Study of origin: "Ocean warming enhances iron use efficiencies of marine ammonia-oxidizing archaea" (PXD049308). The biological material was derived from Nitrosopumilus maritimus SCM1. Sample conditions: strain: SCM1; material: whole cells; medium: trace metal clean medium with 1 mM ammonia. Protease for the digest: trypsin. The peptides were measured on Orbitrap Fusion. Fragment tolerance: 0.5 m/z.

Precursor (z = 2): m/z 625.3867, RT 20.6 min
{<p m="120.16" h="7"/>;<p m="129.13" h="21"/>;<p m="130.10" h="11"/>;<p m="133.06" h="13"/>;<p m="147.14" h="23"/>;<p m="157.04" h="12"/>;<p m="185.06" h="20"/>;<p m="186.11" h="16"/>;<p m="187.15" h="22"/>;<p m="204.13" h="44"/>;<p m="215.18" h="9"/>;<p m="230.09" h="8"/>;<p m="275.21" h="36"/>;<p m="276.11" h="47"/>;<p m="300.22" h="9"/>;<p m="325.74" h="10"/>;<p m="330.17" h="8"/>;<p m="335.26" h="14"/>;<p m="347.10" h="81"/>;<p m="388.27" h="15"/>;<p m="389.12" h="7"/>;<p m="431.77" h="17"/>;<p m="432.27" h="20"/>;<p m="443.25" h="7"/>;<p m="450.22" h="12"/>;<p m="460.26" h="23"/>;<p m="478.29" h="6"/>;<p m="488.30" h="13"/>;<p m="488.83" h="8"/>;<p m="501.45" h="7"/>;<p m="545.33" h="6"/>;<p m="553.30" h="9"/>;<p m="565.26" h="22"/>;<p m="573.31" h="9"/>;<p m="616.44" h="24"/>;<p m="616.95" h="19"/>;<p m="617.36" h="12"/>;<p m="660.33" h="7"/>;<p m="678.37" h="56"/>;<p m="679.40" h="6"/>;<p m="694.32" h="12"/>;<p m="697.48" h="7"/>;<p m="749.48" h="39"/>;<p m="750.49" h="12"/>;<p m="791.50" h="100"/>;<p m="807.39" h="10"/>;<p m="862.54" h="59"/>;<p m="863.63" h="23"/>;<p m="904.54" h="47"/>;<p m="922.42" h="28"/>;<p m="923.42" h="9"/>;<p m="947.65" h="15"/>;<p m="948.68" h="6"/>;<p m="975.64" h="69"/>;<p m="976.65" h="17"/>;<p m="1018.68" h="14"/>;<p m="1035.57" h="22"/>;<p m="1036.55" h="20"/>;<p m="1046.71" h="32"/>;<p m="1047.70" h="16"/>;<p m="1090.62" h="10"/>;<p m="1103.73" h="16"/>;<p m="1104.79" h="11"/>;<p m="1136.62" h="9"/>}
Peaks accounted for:
147.14 y1
204.13 y2
275.21 y3
388.27 y4
501.45 y5
697.48 y7
553.30 b5
325.74 b6++
749.48 b7
862.54 b8
431.77 b8++
975.64 b9
488.30 b9++
1046.71 b10
1103.73 b11
187.15 y2-NH3
947.65 a9
1018.68 a10
129.13 a1 or y1-H2O
616.44 p-H2O++
750.49 b7 isotope
863.63 b8 isotope
976.65 b9 isotope
1047.70 b10 isotope
1104.79 b11 isotope
Assignment: RPAEVPVLLAGK (firm)
Mods: none | Calculated mass: 1248.7554 Da | Matched intensity: 43% | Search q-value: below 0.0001 | Source protein: Succinate--CoA ligase [ADP-forming] subunit alpha (sucD, A9A4P2)